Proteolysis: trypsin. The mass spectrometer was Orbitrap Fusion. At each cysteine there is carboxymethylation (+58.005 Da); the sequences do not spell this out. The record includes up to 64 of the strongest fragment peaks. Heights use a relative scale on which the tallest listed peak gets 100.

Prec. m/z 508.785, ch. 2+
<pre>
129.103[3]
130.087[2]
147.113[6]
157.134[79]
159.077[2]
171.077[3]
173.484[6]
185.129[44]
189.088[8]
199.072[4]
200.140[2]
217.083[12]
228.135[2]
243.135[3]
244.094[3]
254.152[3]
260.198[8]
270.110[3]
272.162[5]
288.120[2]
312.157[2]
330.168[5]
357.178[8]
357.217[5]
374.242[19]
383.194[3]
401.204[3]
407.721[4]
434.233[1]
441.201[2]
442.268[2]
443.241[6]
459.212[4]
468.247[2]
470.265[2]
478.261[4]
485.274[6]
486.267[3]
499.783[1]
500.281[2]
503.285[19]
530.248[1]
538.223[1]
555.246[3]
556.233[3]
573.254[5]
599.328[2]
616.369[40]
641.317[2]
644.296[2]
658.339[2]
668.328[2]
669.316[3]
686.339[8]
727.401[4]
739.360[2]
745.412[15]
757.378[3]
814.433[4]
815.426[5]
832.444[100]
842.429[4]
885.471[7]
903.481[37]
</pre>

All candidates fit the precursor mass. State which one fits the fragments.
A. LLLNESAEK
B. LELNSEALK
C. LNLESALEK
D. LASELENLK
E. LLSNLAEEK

Answer: D, LASELENLK. Tally of matched b and y ions: 3 for A, 7 for B, 4 for C, 12 for D and 2 for E.

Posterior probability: 99%
Assignments: y1-H2O 129.10; y1-NH3 130.09; y1 147.11; a2 157.13; int(AS) 159.08; b2 185.13; int(SE-CO) 189.09; int(SE-H2O) 199.07; int(NL-CO) 200.14; int(SE) 217.08; int(NL) 228.14; int(EL) 243.14; int(EN) 244.09; b3-H2O 254.15; y2 260.20; int(ASE-H2O) 270.11; b3 272.16; int(ASE) 288.12; int(SEL-H2O) 312.16; int(SEL) 330.17; int(LEN) 357.18; y3-NH3 357.22; y3 374.24; b4-H2O 383.19; b4 401.20; y7-H2O 2+ 407.72; y8-H2O 2+ 443.24; int(SELE) 459.21; int(LENL) 470.27; y4-H2O 485.27; p-H2O 2+ 499.78; y4 503.29; y5 616.37; y6-H2O 727.40; b7-H2O 739.36; y6 745.41; b7 757.38; y7-H2O 814.43; y7 832.44; y8-H2O 885.47; y8 903.48